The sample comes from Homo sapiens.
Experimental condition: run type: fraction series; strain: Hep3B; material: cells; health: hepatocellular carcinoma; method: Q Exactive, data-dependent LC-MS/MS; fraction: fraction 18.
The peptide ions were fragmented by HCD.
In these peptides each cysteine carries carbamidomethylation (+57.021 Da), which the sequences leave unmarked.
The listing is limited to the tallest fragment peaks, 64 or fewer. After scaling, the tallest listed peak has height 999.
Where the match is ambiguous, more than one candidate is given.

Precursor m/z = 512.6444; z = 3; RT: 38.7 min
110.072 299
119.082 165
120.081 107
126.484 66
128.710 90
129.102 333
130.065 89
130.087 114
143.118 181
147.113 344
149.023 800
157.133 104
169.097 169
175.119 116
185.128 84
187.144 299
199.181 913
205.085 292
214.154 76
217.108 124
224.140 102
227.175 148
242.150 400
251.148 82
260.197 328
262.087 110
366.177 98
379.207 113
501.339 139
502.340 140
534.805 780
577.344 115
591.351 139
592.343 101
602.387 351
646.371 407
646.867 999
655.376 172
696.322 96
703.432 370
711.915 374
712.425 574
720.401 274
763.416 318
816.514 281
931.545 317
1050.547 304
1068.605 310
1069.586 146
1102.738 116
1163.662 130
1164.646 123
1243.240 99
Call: ILQLHDLTTGALLK
Confidence in the match: 0.99
PTMs: none
Monoisotopic mass: 1534.9083 Da
Matched intensity: 66%
Bonds covered: 12 of 13
Protein match: Prolyl endopeptidase (PREP, P48147)
Position in protein: 360-373
Species: Homo sapiens
Neutral mass: 1534.911 Da
Stretches of unproven order: G10-A11
Interpreted peaks:
| m/z | ion |
|---|---|
| 147.113 | y1 |
| 260.197 | y2 |
| 187.144 | y3^2 |
| 501.339 | y5 |
| 602.387 | y6 |
| 703.432 | y7 |
| 816.514 | y8 |
| 931.545 | y9 |
| 1068.605 | y10 |
| 534.805 | y10^2 |
| 591.351 | y11^2 |
| 655.376 | y12^2 |
| 711.915 | y13^2 |
| 227.175 | b2 |
| 720.401 | b6 |
| 129.102 | y1-H2O |
| 130.087 | y1-NH3 |
| 1164.646 | y11-NH3 |
| 646.371 | y12-H2O^2 |
| 646.867 | y12-NH3^2 |
| 199.181 | a2 |
| 157.133 | internal AL-CO |
| 185.128 | internal AL |
| 214.154 | internal LQ-CO |
| 242.150 | internal LQ |
| 251.148 | internal LH |
| 366.177 | internal LHD |
| 379.207 | internal QLH |
| 110.072 | Imm-H |